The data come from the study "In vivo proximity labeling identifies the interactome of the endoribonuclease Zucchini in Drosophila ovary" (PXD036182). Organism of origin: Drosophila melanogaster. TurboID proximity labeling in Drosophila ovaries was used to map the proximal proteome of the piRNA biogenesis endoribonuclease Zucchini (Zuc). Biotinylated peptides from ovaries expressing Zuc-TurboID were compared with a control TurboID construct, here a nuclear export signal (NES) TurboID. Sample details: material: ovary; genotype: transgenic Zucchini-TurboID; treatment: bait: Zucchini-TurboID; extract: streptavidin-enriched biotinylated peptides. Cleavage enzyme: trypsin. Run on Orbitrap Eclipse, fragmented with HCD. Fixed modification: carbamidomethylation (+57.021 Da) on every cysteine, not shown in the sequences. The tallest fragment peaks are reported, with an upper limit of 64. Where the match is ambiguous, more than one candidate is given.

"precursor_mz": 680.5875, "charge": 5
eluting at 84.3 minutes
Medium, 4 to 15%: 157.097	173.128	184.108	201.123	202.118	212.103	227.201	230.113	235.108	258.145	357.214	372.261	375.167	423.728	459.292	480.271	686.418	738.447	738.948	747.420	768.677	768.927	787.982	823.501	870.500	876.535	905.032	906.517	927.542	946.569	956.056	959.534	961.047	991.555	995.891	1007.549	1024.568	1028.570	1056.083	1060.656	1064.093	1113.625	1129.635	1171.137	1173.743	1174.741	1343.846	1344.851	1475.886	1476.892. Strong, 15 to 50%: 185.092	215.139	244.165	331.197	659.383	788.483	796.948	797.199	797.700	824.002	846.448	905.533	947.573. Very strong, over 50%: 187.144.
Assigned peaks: y_3 = 331.20, y_4 = 459.29, y_6 = 686.42, y_7 = 846.45, y_7²⁺ = 423.73, y_8 = 959.53, y_8²⁺ = 480.27, y_10 = 1129.64, y_15²⁺ = 870.50, y_17²⁺ = 991.56, y_18²⁺ = 1056.08, y_27³⁺ = 1024.57, b_2 = 215.14, y_3-H2O²⁺ = 157.10, a_2 = 187.14, internal ISG = 258.15, internal SGLV = 357.21
ID: TIISGLVKFVTEEELNQRLVAVLCNLKPSK
Reliability: 0.90
Modifications: only the fixed ones; Chemical formula: C152H260N40O45S; Explained intensity: 35%; Species: Drosophila melanogaster